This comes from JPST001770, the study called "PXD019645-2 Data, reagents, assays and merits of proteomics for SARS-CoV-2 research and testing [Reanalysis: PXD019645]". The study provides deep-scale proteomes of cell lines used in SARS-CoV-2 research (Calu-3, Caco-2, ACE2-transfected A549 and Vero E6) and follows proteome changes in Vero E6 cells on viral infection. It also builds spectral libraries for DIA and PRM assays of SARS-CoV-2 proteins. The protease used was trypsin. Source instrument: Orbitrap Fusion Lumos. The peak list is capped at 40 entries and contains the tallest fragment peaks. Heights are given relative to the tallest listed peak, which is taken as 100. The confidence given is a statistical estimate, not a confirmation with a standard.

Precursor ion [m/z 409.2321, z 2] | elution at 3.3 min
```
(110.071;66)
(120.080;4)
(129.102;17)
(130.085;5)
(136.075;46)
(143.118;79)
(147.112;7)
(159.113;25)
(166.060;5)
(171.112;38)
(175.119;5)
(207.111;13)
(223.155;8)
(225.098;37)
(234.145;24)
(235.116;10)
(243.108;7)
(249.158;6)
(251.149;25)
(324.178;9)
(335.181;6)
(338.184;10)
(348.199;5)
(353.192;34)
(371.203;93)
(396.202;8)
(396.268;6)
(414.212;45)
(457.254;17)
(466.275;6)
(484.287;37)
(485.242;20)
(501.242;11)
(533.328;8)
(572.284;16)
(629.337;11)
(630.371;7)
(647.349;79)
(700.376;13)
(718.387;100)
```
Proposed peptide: VAYLHSK
Estimated confidence: 99%
Could also be: none found
PTMs: none | Matched intensity: 83% | Backbone bonds with an ion: 6 of 6 | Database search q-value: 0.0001 | Observed mass: 816.450 Da
Fragment annotation: 147.11: y1, 234.15: y2, 371.20: y3, 484.29: y4, 647.35: y5, 324.18: y5^2, 718.39: y6, 171.11: b2, 129.10: y1-H2O, 130.09: y1-NH3, 353.19: y3-H2O, 466.28: y4-H2O, 629.34: y5-H2O, 700.38: y6-H2O, 143.12: a2, 223.16: internal LH-CO, 225.10: internal HS, 251.15: internal LH, 338.18: internal LHS, 414.21: internal YLH, 501.24: internal YLHS, 110.07: imm(H), 136.08: imm(Y)